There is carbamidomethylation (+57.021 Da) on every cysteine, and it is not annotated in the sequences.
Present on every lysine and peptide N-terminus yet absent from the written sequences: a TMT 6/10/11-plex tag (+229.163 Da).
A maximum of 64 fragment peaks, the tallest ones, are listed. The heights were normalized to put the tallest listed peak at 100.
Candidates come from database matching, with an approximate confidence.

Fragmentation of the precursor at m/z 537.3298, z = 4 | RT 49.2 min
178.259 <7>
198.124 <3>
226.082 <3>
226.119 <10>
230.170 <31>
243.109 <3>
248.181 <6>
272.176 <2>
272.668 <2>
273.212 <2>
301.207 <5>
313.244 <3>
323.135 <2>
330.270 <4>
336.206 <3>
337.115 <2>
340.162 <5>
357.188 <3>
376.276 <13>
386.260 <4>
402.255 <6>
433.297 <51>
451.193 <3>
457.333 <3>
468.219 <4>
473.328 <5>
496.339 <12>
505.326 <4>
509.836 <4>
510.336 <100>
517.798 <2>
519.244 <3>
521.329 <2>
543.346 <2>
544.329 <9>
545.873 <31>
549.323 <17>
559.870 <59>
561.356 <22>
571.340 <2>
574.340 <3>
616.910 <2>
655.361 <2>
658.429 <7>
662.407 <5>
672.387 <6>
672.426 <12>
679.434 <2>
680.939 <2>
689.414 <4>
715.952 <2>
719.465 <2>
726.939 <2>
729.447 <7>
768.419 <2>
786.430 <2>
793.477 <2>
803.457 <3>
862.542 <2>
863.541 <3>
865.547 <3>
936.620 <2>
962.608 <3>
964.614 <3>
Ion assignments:
y1 +K	376.276
y2 +G	433.297
y3 +Q	561.356
y4 +Q	689.414
y5 +N	803.457
b1 +A	301.207
b2 +T	402.255
b3 +F	549.323
b4 +I	662.407
b5^2+ +K	510.336
b6^2+ +V	559.870
b8^2+ +PQ	672.426
b9^2+ +N	729.447
b10^2+ +Q	793.477
y3-H2O	543.346
y3-NH3	544.329
y3-NH3^2+	272.668
y4-NH3	672.387
y5-NH3	786.430
a1	273.212
a3	521.329
int(PQ-CO)	198.124
int(PQ)	226.119
int(QN)	243.109
int(PQN)	340.162
int(KV)	457.333
int(PQNQ)	468.219
int(TFIK)	719.465
intact tag	230.170
Candidate peptides:
1. ATFIKVPQNQQGK: almost certain
Mods: only the fixed ones; Precursor error: +1.0 ppm; Share of listed intensity explained: 73%; Bond coverage: 11 of 12; Measured neutral mass: 2145.290 Da; Order taken from the database: P7-Q8

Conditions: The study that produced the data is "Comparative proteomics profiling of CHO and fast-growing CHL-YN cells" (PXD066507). This sample is of Cricetulus griseus origin. Sample conditions: tmt channels: CHO-K1-IgG cells, CHL-YN-IgG cells, lung tissue (triplicates); fraction: 23. Cleaved with trypsin. Instrument used: Orbitrap Fusion Lumos. Fragmentation used: HCD.